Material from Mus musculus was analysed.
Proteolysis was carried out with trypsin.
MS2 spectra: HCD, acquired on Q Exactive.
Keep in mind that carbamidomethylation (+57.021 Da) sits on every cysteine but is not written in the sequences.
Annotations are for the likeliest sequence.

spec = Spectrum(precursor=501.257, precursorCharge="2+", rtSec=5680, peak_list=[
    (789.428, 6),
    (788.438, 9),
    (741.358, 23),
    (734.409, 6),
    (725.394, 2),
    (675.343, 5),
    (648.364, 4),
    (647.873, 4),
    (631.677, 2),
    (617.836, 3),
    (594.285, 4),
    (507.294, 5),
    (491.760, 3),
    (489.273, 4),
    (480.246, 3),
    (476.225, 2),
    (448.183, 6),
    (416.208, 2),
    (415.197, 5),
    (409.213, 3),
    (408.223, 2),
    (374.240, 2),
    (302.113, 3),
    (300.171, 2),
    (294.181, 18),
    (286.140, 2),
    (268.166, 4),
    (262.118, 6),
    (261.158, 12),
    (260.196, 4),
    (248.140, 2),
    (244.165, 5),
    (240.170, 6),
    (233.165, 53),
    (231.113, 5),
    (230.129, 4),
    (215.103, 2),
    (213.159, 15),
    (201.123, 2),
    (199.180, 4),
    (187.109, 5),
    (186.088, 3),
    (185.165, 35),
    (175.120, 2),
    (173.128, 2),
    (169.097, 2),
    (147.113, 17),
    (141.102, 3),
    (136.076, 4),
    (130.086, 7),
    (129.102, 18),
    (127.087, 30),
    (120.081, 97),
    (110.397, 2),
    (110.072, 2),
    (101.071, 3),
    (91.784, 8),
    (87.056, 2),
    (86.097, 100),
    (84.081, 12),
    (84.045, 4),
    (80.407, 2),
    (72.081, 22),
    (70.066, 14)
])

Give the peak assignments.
{"147.113": "y1 +K", "294.181": "y2 +F", "409.213": "y3 +D", "480.246": "y4 +A", "594.285": "y5 +N", "741.358": "y6 +F", "261.158": "b2 +FI", "408.223": "b3 +F", "129.102": "y1-H2O", "130.086": "y1-NH3", "233.165": "a2", "186.088": "int. NA", "262.118": "int. FN", "448.183": "int. FNAD", "84.081": "imm(K-NH3)", "86.097": "imm(L/I)", "87.056": "imm(N)", "120.081": "imm(F)"}

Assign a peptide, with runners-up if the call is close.
FIFNADFK
Certainty: confident

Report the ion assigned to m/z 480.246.
m/z 480.246, ion y4, the last 4 residues (ADFK), charge 1+.

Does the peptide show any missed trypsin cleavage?
Missed sites: 0.

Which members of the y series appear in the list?
y1, y2, y3, y4, y5 and y6.